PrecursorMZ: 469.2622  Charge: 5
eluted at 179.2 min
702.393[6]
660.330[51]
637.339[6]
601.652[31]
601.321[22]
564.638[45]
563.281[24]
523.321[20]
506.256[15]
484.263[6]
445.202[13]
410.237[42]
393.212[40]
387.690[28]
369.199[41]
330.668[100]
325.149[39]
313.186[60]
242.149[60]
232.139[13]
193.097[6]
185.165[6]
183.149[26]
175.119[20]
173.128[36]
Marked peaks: {"175.12": "y1 +R", "232.14": "y2 +G", "369.20": "y3 +H", "506.26": "y4 +H", "563.28": "y5 +G", "660.33": "y6 +P", "330.67": "y6 2+", "387.69": "y7 2+ +N", "445.20": "y8 2+ +D", "484.26": "y13 3+", "564.64": "y16 3+ +GLA", "242.15": "b2 +LQ", "313.19": "b3 +A", "410.24": "b4 +P", "523.32": "b5 +L", "393.21": "b4-NH3"}
Candidate peptides: {"LQAPLQGLAHLVLVDNPGHHGR": 0.99}
PTMs: none
Molecular formula: C104H168N34O28
Calculated monoisotopic mass: 2341.2767 Da
Mass error: -0.9 ppm
Share of listed intensity explained: 77%
Backbone bonds with an ion: 14 of 21
Source protein: N-acetylmuramate alpha-1-phosphate uridylyltransferase (murU, Q88QT2)
Location: 117-138
Species: Pseudomonas putida
Order not shown by the fragments: L1-Q2, G7-A9, H10-V14

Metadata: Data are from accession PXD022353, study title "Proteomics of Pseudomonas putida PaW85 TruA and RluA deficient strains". Biological source: Pseudomonas putida KT2440. Conditions of this sample: strain: PaW85 (KT2440 isogenic); material: whole cells; genotype: wild type; medium: M9 glucose + casamino acids; time: mid-log phase. The protease used was trypsin. Instrument of acquisition: LTQ Orbitrap XL.